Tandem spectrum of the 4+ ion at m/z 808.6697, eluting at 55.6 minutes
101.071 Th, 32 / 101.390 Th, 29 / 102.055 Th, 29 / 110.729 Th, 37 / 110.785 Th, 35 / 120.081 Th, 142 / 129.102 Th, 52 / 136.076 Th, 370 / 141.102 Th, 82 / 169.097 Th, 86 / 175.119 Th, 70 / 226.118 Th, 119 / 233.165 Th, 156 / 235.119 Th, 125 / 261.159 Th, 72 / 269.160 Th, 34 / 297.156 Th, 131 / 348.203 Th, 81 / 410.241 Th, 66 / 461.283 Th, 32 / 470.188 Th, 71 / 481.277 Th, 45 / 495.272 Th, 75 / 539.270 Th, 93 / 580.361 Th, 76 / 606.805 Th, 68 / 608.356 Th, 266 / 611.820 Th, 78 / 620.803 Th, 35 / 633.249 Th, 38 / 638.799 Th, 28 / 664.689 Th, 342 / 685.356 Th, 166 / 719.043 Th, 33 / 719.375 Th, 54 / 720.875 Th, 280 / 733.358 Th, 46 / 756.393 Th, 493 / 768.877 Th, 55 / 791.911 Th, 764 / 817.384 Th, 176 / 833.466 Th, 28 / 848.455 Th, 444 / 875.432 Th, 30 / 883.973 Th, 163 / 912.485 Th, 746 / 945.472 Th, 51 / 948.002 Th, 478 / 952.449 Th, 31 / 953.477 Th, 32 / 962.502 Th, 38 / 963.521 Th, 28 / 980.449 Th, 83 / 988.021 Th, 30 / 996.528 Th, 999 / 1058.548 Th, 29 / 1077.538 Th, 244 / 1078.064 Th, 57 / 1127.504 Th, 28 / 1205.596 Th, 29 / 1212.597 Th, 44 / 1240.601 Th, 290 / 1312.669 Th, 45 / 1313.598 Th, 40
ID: FLPHIPQEDYPAGALAAAFFIASGVRGMER - confident, 99%
Formula: C149H223N39O40S
Error: +5.0 ppm
Matched intensity: 91%
Bonds covered: 17 of 29
From protein: Tryptophanase (Amuc_1995, B2UP35)
Annotation:
- y20(2+), 996.528
- y15(2+), 791.911
- y18(2+), 912.485
- y14(2+), 756.393
- y19(2+), 948.002
- y16(2+), 848.455
- Y immonium, 136.076
- y20(3+), 664.689
- b10, 1240.601
- y13(2+), 720.875
- b5, 608.356
- b9, 1077.538
- y12(2+), 685.356
- y17(2+), 883.973
- a2, 233.165
- F immonium, 120.081
- PAGA internal, 297.156
- PH internal, 235.119
- PQ internal, 226.118
- b9(2+), 539.270
- PA internal, 169.097
- PA-CO internal, 141.102
- LPH internal, 348.203
- y11(2+), 611.820
- a5, 580.361
- b4, 495.272
- b2, 261.159
- PQED internal, 470.188
- y1, 175.119
- PAGAL internal, 410.241
- y21(2+), 1078.064
- b14(2+), 768.877
- y21(3+) iso1, 719.375
- b13(2+), 733.358
- PAGALA internal, 481.277
- a10, 1212.597
- PQEDY internal, 633.249
- b8, 962.502
- b10(2+), 620.803
- y21(3+), 719.043
- Q immonium, 101.071
- y20-NH3(2+), 988.021
- y25(3+), 875.432
- y10-NH3, 1058.548
- E immonium, 102.055
- b7, 833.466

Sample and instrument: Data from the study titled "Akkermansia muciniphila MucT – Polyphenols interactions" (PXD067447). The sample material stems from Akkermansia muciniphila ATCC BAA-835. Conditions of this sample: strain: MucT (ATCC BAA-835); material: cells; medium: basal medium; treatment: vehicle control; time: 12 h. The protease used was trypsin. Instrument and fragmentation method: Orbitrap Exploris 480, HCD.